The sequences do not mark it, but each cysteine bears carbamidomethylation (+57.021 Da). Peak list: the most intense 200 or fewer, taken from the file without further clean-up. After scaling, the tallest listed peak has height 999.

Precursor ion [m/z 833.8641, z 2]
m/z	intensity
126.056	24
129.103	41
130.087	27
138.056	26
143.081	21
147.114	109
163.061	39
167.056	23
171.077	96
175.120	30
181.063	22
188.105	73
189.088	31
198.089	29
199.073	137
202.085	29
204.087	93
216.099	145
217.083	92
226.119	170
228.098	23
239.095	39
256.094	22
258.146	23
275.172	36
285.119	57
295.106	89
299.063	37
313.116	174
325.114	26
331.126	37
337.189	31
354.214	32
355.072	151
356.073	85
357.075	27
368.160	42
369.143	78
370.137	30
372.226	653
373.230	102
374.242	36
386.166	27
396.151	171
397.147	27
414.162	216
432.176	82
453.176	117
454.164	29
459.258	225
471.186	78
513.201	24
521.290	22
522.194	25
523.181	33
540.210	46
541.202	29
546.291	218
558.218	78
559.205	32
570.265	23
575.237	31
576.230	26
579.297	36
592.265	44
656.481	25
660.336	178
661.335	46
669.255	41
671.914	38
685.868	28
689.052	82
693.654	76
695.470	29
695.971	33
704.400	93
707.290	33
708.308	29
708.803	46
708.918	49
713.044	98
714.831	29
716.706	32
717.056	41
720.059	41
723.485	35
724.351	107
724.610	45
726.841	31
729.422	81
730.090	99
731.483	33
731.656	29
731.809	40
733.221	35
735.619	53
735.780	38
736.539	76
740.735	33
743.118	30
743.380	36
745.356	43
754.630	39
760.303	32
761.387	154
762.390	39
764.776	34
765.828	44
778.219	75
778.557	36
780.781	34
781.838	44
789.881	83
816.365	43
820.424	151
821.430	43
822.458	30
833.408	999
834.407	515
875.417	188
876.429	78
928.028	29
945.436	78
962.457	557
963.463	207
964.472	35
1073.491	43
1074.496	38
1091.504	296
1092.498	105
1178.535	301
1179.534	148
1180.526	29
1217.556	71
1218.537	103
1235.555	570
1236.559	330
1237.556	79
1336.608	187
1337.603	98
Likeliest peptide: ESNTGSESNTNSSPQK
Posterior probability: 99%
Mods: none; Monoisotopic mass: 1665.7078 Da; Precursor error: +3.5 ppm; Matched intensity: 54%; Cleavages seen: 14 of 15; Residues the ladder does not order: E1-S2
Peak assignments: 129.103 is y1-H2O, 130.087 is y1-NH3, 147.114 is y1, 188.105 is internal NT-CO, 189.088 is a2, 198.089 is internal NT-H2O, 199.073 is b2-H2O, 202.085 is internal SN, 216.099 is internal NT, 217.083 is b2, 226.119 is internal PQ, 258.146 is y2-NH3, 275.172 is y2, 313.116 is b3-H2O, 331.126 is b3, 354.214 is y3-H2O, 372.226 is y3, 373.230 is y3 isotope, 386.166 is internal NSSP, 414.162 is b4-H2O, 432.176 is b4, 459.258 is y4, 471.186 is b5-H2O, 546.291 is y5, 558.218 is b6-H2O, 559.205 is b6-NH3, 576.230 is b6, 660.336 is y6, 661.335 is y6 isotope, 743.380 is y7-H2O, 761.387 is y7, 762.390 is y7 isotope, 875.417 is y8, 945.436 is y9-NH3, 962.457 is y9, 963.463 is y9 isotope, 964.472 is y9 2nd isotope, 1073.491 is y10-H2O, 1074.496 is y10-H2O isotope, 1091.504 is y10, 1092.498 is y10 isotope, 1178.535 is y11, 1179.534 is y11 isotope, 1217.556 is y12-H2O, 1218.537 is y12-NH3, 1235.555 is y12, 1236.559 is y12 isotope, 1237.556 is y12 2nd isotope, 1336.608 is y13, 1337.603 is y13 isotope

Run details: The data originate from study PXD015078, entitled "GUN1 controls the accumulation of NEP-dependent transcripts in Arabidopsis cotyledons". Derived from Arabidopsis thaliana. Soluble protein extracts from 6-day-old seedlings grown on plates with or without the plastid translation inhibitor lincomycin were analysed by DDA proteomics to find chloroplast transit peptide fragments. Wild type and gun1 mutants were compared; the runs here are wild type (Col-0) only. The proteins had been digested by trypsin. Mass spectrometer: Q Exactive.